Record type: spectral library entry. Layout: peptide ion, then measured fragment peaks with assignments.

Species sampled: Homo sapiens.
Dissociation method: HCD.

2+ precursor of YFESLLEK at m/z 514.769
119.049 7
120.081 32 imm. F
129.102 5 y1-18
130.086 4 y1-17
136.076 100 imm. Y
141.102 2
147.113 7 y1
166.086 3
169.097 5
173.128 2 int. SL-28
199.071 2
199.181 2 int. LL-28
201.124 3 int. SL
227.175 2 int. LL
238.123 6
240.134 4
243.133 5 int. LE
249.123 3 int. FE-28
258.145 12 y2-18
276.155 12 y2
277.118 4 int. FE
283.144 82 a2
311.139 10 b2
312.155 9 int. ESL-18
314.208 3 int. SLL
327.129 3
330.166 9 int. ESL
334.176 4
364.149 2 int. FES
389.240 13 y3
397.243 3
425.240 4
443.251 3 int. ESLL
459.220 3
502.324 6 y4
589.356 21 y5
652.419 2
700.388 16 y6-18
718.398 48 y6
865.467 23 y7
Match confidence: almost certain, 99%

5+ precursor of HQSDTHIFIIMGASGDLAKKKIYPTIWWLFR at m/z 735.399
101.071 18 imm. Q
102.055 18
104.053 21 imm. M
110.072 83 imm. H
120.081 60 imm. F
129.102 36
136.076 27 imm. Y
137.117 28
159.091 19 imm. W
199.180 42 int. II-28
227.176 49 int. II
233.165 26 int. IF-28
261.160 28 int. IF
266.125 16 b2
339.651 33
353.649 100 b6^2
389.149 13
410.192 67 b7^2
435.272 21 y3
468.185 24 b4
470.332 21
483.725 78 b8^2
526.266 15
540.267 56 b9^2
559.810 13 y8^2
569.231 15 b5
596.810 23 b10^2
621.351 47 y4
690.837 14 b12^2
706.289 28 b6
800.787 59
807.431 63 y5
839.128 22
850.959 15
851.464 37
908.010 18
920.520 19 y6
1118.617 28 y8
1175.663 17 y20^2
1241.673 14
Match confidence: almost certain, 99%